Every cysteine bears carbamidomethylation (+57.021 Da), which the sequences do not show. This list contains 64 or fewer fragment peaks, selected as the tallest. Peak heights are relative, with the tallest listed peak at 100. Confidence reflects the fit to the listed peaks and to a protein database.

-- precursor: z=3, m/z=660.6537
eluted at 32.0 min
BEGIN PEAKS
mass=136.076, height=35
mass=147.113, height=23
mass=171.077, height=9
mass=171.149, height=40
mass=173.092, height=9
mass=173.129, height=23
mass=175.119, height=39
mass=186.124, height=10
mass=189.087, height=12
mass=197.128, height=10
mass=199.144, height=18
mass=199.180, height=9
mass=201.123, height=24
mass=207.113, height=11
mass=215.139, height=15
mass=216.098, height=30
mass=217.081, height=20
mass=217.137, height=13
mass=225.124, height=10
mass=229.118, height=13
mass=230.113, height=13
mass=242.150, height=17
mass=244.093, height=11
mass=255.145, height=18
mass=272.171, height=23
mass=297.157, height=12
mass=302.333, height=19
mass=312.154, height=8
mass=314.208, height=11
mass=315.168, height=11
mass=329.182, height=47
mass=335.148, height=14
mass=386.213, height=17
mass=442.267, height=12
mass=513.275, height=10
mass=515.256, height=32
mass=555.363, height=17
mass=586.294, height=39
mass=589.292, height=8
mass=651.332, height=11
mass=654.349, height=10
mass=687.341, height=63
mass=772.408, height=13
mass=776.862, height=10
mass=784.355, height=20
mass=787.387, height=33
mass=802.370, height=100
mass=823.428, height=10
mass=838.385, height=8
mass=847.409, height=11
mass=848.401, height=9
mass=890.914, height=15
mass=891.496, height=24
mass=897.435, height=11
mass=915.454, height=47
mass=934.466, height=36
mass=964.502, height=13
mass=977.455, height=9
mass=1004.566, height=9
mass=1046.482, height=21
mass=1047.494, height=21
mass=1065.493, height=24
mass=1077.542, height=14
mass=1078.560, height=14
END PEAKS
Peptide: TDTNKQVFMIDTAENPR, 99%
Mods: none; Formula: C83H134N24O30S; Calculated monoisotopic mass: 1978.9418 Da; Intensity explained: 52%; Bond coverage: 11 of 16; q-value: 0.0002; Observed mass: 1978.939 Da; Residues the ladder does not order: T1-D2, T3-V7
Ion assignments:
| m/z | ion |
|---|---|
| 173.092 | internal TA |
| 175.119 | y(1) |
| 189.087 | a(2) |
| 201.123 | internal ID-CO |
| 216.098 | internal TN |
| 217.081 | b(2) |
| 229.118 | internal ID |
| 244.093 | internal EN |
| 255.145 | y(2)-NH3 |
| 272.171 | y(2) |
| 386.213 | y(3) |
| 515.256 | y(4) |
| 586.294 | y(5) |
| 687.341 | y(6) |
| 784.355 | y(7)-H2O |
| 787.387 | b(7) |
| 802.370 | y(7) |
| 897.435 | y(8)-H2O |
| 915.454 | y(8) |
| 934.466 | b(8) |
| 1046.482 | y(9) |
| 1047.494 | b(9)-H2O |
| 1065.493 | b(9) |

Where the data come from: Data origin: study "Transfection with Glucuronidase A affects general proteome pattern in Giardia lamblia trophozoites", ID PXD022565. Species sampled: Giardia duodenalis assemblage B. enzyme=trypsin. The fragmentation method was HCD, and the measurements were made on Q Exactive HF.